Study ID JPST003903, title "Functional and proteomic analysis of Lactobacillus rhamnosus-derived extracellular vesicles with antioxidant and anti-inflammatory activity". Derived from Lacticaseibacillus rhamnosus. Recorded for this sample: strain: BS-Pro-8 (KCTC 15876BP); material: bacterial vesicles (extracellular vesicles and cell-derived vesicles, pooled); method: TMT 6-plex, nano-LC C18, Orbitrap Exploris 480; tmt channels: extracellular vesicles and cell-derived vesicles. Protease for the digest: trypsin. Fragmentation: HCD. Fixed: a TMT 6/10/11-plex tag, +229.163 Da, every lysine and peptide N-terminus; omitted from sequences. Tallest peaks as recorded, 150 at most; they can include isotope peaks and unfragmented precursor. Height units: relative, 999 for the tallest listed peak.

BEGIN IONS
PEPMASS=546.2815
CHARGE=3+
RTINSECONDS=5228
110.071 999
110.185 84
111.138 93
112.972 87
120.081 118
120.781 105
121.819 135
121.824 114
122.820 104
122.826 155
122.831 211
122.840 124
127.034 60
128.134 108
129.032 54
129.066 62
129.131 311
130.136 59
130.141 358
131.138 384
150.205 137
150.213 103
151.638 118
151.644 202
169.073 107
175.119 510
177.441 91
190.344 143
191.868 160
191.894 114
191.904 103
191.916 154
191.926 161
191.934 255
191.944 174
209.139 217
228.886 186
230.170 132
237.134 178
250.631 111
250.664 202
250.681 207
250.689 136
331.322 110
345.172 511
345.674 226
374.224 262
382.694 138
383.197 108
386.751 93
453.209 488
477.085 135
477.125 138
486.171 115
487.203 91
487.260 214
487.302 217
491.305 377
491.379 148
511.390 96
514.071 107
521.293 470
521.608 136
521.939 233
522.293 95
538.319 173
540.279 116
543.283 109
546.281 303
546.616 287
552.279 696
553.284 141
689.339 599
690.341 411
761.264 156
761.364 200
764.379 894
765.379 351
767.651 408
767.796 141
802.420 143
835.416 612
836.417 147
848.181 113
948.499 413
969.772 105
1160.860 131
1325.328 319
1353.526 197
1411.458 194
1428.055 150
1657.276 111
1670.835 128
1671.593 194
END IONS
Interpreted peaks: y1 +R = 175.119 | y3 +YD = 453.209 | y4 +V = 552.279 | y5 +H = 689.339 | y5 2+ = 345.172 | y6 +L = 802.420 | b2 +GS = 374.224 | b3 +F = 521.293 | b5 +QD = 764.379 | b6 +A = 835.416 | b7 +L = 948.499 | b8 2+ +H = 543.283 | parent-H2O 3+ = 540.279 | parent 3+ = 546.281 | int. HV-CO = 209.139 | int. HV = 237.134 | immonium H = 110.071 | immonium F = 120.081 | whole tag = 230.170 | reporter = 128.134 | reporter = 129.131 | reporter = 130.136 | reporter = 130.141 | reporter = 131.138 | y5 2+ isotope = 345.674 | b3 isotope = 522.293 | parent 3+ isotope = 546.616 | y4 isotope = 553.284 | y5 isotope = 690.341 | b5 isotope = 765.379 | b6 isotope = 836.417
Ranked matches:
1) GSFQDALHVYDR, probability 0.99
Formula: C70[13C]4H110N19[15N]O22 | Calculated monoisotopic mass: 1635.8208 Da | Precursor mass error: +1.1 ppm | Explained intensity: 53% | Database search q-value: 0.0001 | From protein: Formamidopyrimidine-DNA glycosylase (mutM, A0A7X2M2L1) | Position in protein: 233-244 | Measured neutral mass: 1635.823 Da | Residues whose order the peaks leave open: G1-S2, Q4-D5, Y10-D11